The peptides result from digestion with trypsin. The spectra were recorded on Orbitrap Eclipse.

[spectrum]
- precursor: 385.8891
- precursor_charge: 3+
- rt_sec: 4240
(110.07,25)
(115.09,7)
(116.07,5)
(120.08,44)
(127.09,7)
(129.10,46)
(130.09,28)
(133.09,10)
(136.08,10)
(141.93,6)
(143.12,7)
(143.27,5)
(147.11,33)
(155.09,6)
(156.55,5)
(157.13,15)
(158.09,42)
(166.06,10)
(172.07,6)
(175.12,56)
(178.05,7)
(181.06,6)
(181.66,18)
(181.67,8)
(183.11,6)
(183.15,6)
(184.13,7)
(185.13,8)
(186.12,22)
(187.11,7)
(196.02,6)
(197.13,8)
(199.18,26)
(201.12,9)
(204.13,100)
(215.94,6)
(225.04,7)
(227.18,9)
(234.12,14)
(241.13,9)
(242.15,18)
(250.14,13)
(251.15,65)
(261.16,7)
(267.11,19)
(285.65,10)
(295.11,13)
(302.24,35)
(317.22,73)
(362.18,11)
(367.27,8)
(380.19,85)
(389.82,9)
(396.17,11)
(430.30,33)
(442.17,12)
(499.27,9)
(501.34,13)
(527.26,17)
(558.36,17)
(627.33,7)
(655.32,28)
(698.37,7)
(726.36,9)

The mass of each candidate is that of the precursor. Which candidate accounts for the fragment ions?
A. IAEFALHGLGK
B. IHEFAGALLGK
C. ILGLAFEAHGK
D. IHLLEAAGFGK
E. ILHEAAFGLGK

Final answer: B, IHEFAGALLGK.

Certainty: high
Explained peaks: immonium H at 110.07, immonium F at 120.08, y1-18 at 129.10, y1-17 at 130.09, y1 at 147.11, internal-AL-28 at 157.13, internal-AL at 185.13, y2-18 at 186.12, y2-17 at 187.11, internal-LL-28 at 199.18, y2 at 204.13, internal-LL at 227.18, internal-GAL at 242.15, b2 at 251.15, internal-HE at 267.11, y3 at 317.22, b3-18 at 362.18, b3 at 380.19, y4 at 430.30, y5 at 501.34, b4 at 527.26, y6 at 558.36, a6 at 627.33, b6 at 655.32, b7 at 726.36